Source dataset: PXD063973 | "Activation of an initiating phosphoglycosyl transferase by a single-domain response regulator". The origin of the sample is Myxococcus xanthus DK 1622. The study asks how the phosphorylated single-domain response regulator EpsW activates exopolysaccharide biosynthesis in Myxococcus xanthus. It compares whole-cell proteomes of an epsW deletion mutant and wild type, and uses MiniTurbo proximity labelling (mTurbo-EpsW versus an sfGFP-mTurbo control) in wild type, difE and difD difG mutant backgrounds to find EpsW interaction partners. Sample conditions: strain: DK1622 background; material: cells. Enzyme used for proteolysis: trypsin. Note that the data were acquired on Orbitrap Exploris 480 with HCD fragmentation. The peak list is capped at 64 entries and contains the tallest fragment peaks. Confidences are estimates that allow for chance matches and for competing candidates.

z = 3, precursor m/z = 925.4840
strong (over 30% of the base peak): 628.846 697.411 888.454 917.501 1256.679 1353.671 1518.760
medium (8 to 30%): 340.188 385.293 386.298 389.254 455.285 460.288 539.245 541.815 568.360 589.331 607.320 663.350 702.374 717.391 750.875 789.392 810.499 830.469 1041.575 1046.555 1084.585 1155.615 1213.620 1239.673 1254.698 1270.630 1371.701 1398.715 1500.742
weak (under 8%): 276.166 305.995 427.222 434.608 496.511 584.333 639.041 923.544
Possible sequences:
- [Gln->pyro-Glu]-QVAEGALHVPVEGTFPLESIQEALTR: 99%
Molecular formula: C124H196N32O40 | Theoretical neutral mass: 2773.4287 Da | Explained intensity: 74% | Bond coverage: 16 of 25 | Order not shown by the fragments: Q1-A6, L7-H8, P10-V11, P16-L17, T25-R26
Fragment assignments: 276.166 y2, 389.254 y3, 460.288 y4, 589.331 y5, 717.391 y6, 830.469 y7, 917.501 y8, 1046.555 y9, 1256.679 y11, 628.846 y11²⁺, 702.374 y12²⁺, 539.245 b6, 789.392 b8, 888.454 b9, 1084.585 b11, 1213.620 b12, 607.320 b12²⁺, 1270.630 b13, 1371.701 b14, 1518.760 b15, 1239.673 y11-NH3, 1353.671 b14-H2O, 1500.742 b15-H2O, 750.875 b15-H2O²⁺, 340.188 PLE internal, 427.222 PLES internal